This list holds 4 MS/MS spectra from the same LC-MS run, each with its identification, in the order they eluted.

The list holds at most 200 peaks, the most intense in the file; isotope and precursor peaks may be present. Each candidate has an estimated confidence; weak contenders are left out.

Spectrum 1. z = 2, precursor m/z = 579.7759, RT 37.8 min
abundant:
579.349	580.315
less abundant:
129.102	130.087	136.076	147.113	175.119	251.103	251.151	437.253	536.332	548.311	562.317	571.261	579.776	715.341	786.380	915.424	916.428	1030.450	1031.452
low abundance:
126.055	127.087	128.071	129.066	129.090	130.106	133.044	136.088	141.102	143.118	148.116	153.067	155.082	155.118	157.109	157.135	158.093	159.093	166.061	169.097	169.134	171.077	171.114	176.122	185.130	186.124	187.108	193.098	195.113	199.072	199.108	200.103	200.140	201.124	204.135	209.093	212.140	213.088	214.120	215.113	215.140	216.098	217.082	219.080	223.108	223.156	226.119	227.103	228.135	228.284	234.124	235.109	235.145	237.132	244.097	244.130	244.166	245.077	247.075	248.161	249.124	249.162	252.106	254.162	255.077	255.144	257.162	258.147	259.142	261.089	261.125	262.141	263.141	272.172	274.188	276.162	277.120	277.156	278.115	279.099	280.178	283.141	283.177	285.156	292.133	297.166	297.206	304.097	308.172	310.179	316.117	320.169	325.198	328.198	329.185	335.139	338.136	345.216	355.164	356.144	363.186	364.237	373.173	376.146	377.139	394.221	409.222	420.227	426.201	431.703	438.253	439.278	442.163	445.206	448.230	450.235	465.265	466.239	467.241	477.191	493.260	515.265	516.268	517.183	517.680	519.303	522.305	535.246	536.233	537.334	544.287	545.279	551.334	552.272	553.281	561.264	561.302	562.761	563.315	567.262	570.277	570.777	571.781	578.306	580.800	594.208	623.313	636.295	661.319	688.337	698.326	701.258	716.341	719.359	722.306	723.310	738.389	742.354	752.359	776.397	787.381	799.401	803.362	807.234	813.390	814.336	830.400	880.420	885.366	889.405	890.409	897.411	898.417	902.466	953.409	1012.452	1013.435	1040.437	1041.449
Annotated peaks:
175.119	y1+
274.188	y2+
437.253	y3+
715.341	y5+
786.380	y6+
915.424	y7+
1030.450	y8+
244.130	b2+
373.173	b3+
722.306	b6+
885.366	b7+
157.109	y1-H2O+
158.093	y1-NH3+
257.162	y2-NH3+
420.227	y3-NH3+
897.411	y7-H2O+
226.119	b2-H2O+
227.103	b2-NH3+
355.164	b3-H2O+
356.144	b3-NH3+
426.201	b4-H2O+
570.777	precursor-H2O++
571.261	precursor-NH3++
579.776	precursor++
217.082	int(DE-CO)
235.109	int(AY)
235.145	int(YV-CO)
245.077	int(DE)
251.103	int(YD-CO)
263.141	int(YV)
279.099	int(YD)
316.117	int(DEA)
442.163	int(YDY)
136.076	imm Y
176.122	y1+ isotope
252.106	int(YD-CO) isotope
438.253	y3+ isotope
716.341	y5+ isotope
723.310	b6+ isotope
787.381	y6+ isotope
898.417	y7-H2O+ isotope
916.428	y7+ isotope
1031.452	y8+ isotope
Best match: KDEAYDYVR - 99%
Calculated mass: 1157.5353 Da
Precursor mass error: +1.7 ppm

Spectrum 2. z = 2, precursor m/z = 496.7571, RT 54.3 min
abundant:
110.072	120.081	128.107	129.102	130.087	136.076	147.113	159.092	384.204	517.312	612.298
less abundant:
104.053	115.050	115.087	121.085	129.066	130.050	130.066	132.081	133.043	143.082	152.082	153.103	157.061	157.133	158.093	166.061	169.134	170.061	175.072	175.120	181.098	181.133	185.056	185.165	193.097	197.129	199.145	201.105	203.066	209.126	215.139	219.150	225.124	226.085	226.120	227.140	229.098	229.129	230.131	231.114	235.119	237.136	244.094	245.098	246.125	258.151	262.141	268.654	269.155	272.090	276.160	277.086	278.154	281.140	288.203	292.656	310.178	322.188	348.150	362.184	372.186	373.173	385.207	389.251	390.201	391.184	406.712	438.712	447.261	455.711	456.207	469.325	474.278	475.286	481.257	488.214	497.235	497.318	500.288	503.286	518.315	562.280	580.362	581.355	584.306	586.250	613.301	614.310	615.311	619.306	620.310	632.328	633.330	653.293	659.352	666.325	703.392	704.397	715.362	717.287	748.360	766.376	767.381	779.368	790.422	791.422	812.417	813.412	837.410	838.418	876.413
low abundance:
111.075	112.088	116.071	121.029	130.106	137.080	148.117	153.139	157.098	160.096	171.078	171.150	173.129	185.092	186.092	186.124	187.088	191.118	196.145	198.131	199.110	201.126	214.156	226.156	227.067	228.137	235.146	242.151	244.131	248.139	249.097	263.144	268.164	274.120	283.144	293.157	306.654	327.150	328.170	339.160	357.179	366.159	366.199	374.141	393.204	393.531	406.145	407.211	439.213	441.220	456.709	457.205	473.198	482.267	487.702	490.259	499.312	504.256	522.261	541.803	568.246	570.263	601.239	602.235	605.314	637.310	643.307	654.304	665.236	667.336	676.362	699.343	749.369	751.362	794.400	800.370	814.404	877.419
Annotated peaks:
147.113	y1+
276.160	y2+
391.184	y3+
490.259	y4+
637.310	y5+
751.362	y6+
242.151	b2+
129.102	y1-H2O+
130.087	y1-NH3+
373.173	y3-H2O+
619.306	y5-H2O+
225.124	b2-NH3+
339.160	b3-NH3+
699.343	b6-H2O+
214.156	a2+
120.081	imm F
121.085	imm F isotope
148.117	y1+ isotope
620.310	y5-H2O+ isotope
Best match: QLNFVDEK - 85%
Calculated mass: 991.4975 Da
Precursor mass error: +2.2 ppm

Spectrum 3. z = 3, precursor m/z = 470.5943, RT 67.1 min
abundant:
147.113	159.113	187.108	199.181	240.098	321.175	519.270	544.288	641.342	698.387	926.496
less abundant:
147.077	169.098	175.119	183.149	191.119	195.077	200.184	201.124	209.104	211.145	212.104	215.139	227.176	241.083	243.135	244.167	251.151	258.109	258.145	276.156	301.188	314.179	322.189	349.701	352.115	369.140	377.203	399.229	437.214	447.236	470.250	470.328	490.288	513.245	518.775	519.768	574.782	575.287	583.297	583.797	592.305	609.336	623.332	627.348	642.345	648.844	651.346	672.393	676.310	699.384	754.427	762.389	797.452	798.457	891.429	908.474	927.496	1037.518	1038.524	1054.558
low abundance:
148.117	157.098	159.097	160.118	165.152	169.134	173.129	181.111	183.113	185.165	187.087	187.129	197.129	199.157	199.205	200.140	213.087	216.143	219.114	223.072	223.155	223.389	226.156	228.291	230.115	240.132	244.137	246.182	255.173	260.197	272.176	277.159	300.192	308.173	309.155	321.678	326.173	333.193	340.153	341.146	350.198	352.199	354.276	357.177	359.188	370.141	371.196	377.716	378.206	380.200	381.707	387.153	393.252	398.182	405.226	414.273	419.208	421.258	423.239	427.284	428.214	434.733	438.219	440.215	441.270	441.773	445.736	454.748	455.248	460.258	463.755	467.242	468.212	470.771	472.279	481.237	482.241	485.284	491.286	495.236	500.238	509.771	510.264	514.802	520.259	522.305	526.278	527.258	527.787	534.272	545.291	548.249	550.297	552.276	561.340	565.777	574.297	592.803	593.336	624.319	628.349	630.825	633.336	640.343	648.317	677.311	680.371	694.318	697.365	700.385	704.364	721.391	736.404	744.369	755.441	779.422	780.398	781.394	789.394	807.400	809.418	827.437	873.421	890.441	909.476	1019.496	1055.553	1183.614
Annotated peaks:
147.113	y1+
276.156	y2+
377.203	y3+
490.288	y4+
627.348	y5+
314.179	y5++
698.387	y6+
349.701	y6++
797.452	y7+
399.229	y7++
926.496	y8+
463.755	y8++
1054.558	y9+
527.787	y9++
1183.614	y10+
592.305	y10++
648.844	y11++
227.176	b2+
258.145	y2-H2O+
359.188	y3-H2O+
472.279	y4-H2O+
609.336	y5-H2O+
680.371	y6-H2O+
908.474	y8-H2O+
454.748	y8-H2O++
1037.518	y9-NH3+
518.775	y9-H2O++
519.270	y9-NH3++
583.297	y10-H2O++
623.332	b11-H2O++
199.181	a2+
308.173	int(VAH)
322.189	int(AHL)
352.199	int(HLT)
357.177	int(QEV)
369.140	int(EQE-H2O)
371.196	int(LEQ)
387.153	int(EQE)
421.258	int(VAHL)
423.239	int(AHLT)
428.214	int(QEVA)
437.214	int(EVAH)
500.238	int(LEQE)
148.117	y1+ isotope
200.184	a2+ isotope
277.159	y2+ isotope
370.141	int(EQE-H2O) isotope
378.206	y3+ isotope
438.219	int(EVAH) isotope
455.248	y8-H2O++ isotope
519.768	y9-NH3++ isotope
583.797	y10-H2O++ isotope
592.803	y10++ isotope
628.349	y5+ isotope
699.384	y6+ isotope
700.385	y6+ 2nd isotope
798.457	y7+ isotope
909.476	y8-H2O+ isotope
927.496	y8+ isotope
1038.524	y9-NH3+ isotope
1055.553	y9+ isotope
Best match: LLEQEVAHLTEK - 99%
Calculated mass: 1408.7562 Da
Precursor mass error: +3.5 ppm
Likely co-fragmented peptide: SVLPPNWK/2 at m/z 470.77, with b2+ 187.108, b3+ 300.192, y2+ 333.193, y3+ 447.236, y4+ 544.288, y5+ 641.342, y6+ 754.427

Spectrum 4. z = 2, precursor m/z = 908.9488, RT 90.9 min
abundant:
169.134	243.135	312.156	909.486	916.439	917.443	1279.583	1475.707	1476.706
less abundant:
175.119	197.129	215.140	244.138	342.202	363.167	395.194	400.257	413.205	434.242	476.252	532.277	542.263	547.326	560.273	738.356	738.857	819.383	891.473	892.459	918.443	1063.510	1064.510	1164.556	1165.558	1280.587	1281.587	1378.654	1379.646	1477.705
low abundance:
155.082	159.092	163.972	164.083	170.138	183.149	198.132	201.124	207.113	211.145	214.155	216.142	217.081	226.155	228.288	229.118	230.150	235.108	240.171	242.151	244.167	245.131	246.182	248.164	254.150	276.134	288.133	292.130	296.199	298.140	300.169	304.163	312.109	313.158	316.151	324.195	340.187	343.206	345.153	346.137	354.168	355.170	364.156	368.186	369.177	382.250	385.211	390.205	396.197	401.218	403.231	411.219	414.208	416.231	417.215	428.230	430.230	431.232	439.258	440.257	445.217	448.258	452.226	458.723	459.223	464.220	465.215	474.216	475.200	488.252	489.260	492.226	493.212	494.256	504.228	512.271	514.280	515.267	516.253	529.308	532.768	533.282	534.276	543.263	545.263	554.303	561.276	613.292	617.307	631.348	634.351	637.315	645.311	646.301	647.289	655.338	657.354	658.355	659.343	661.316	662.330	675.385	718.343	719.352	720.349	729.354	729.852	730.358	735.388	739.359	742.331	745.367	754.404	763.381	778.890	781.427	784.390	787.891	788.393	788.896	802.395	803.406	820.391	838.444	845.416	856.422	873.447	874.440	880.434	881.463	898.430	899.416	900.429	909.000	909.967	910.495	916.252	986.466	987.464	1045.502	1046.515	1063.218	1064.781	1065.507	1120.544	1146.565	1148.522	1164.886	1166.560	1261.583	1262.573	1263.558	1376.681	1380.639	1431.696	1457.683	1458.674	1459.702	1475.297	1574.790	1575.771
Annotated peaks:
175.119	y1+
304.163	y2+
403.231	y3+
532.277	y4+
661.316	y5+
718.343	y6+
819.383	y7+
916.439	y8+
458.723	y8++
1063.510	y9+
1164.556	y10+
1279.583	y11+
1378.654	y12+
1475.707	y13+
738.356	y13++
1574.790	y14+
787.891	y14++
243.135	b2+
342.202	b3+
439.258	b4+
754.404	b7+
898.430	y8-H2O+
899.416	y8-NH3+
1045.502	y9-H2O+
1261.583	y11-H2O+
1457.683	y13-H2O+
1458.674	y13-NH3+
729.354	y13-H2O++
778.890	y14-H2O++
324.195	b3-H2O+
215.140	a2+
169.134	int(VP-CO)
197.129	int(VP)
201.124	int(EV-CO)
217.081	int(DT)
229.118	int(EV)
245.131	int(FP)
296.199	int(VPV)
298.140	int(VDT-H2O)
312.156	int(PVD)
316.151	int(VDT)
413.205	int(PVDT)
560.273	int(PVDTF)
170.138	int(VP-CO) isotope
198.132	int(VP) isotope
216.142	a2+ isotope
244.138	b2+ isotope
313.158	int(PVD) isotope
343.206	b3+ isotope
414.208	int(PVDT) isotope
440.257	b4+ isotope
459.223	y8++ isotope
533.282	y4+ isotope
561.276	int(PVDTF) isotope
719.352	y6+ isotope
720.349	y6+ 2nd isotope
729.852	y13-H2O++ isotope
730.358	y13-H2O++ 2nd isotope
738.857	y13++ isotope
739.359	y13++ 2nd isotope
788.393	y14++ isotope
788.896	y14++ 2nd isotope
820.391	y7+ isotope
917.443	y8+ isotope
918.443	y8+ 2nd isotope
1064.510	y9+ isotope
1065.507	y9+ 2nd isotope
1165.558	y10+ isotope
1166.560	y10+ 2nd isotope
1280.587	y11+ isotope
1281.587	y11+ 2nd isotope
1476.706	y13+ isotope
1477.705	y13+ 2nd isotope
Best match: LEVPVDTFPTGEEVER - 99%
Calculated mass: 1815.8891 Da
Precursor mass error: -3.3 ppm

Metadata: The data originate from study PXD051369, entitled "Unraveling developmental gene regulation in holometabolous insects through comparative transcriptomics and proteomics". Sample species: Bombyx mori. Sample details: material: whole animal; time: pupa, day 3 post-pupation; stage: pupa. Cleavage enzyme: trypsin. Spectra from Orbitrap Exploris 480, fragmentation method HCD.